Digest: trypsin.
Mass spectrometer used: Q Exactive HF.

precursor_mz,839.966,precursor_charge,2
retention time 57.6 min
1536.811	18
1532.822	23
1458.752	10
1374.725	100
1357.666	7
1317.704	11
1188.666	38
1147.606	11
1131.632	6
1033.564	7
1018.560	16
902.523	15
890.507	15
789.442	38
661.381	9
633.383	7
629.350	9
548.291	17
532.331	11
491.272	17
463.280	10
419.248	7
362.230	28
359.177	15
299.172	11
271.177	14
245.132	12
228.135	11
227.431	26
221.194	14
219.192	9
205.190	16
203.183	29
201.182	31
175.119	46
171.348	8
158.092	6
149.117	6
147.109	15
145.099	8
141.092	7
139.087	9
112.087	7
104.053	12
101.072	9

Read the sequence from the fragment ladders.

The precursor has m/z 839.966 and charge 2+, which gives a neutral mass of 1677.917 Da.

y ions read from the C-terminal end; the starting point is water plus a proton (19.018):
y1 175.119: +156.101 = R
y3 419.248: +244.129 = tentatively F + P, or L/I + M, order unknown
y4 532.331: +113.083 = L/I
y(n) 890.507: +358.176 = a stretch of undetermined residues
y(n) 1018.560: +128.053 = Q
y(n) 1131.632: +113.072 = L/I
y(n) 1188.666: +57.034 = G
y(n) 1317.704: +129.038 = E
MH+ minus the last y ion: 361.22 = G with the terminal +304.21

b ladder (N-terminus first), start = proton (1.007):
b1 362.230: +361.223 = G with the terminal +304.21
b2 491.272: +129.042 = E
b3 548.291: +57.019 = G
b4 661.381: +113.090 = L/I
b5 789.442: +128.061 = Q
b6 902.523: +113.081 = L/I
b7 1033.564: +131.041 = M
b8 1147.606: +114.042 = N

Partial sequence: (itraq8)-GEGLQLMNL<gap 244.129>R. L is written for L/I.

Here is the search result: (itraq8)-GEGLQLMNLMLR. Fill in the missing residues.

244.129 Da is ML, whose residues add up to 244.125.
The whole peptide comes to 1677.921 Da, against 1677.917 measured.

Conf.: 0.99
Assignments:
imm Q: 101.072
imm M: 104.053
imm R-NH3: 112.087
y1-NH3: 158.092
y1: 175.119
internal NL: 228.135
internal LM: 245.132
y2-NH3: 271.177
internal GLQ: 299.172
internal LMN: 359.177
b1: 362.230
y3: 419.248
a2: 463.280
b2: 491.272
y4: 532.331
b3: 548.291
y5-NH3: 629.350
a4: 633.383
b4: 661.381
b5: 789.442
y7: 890.507
b6: 902.523
y8: 1018.560
b7: 1033.564
y9: 1131.632
b8: 1147.606
y10: 1188.666
y11: 1317.704
b10-NH3: 1374.725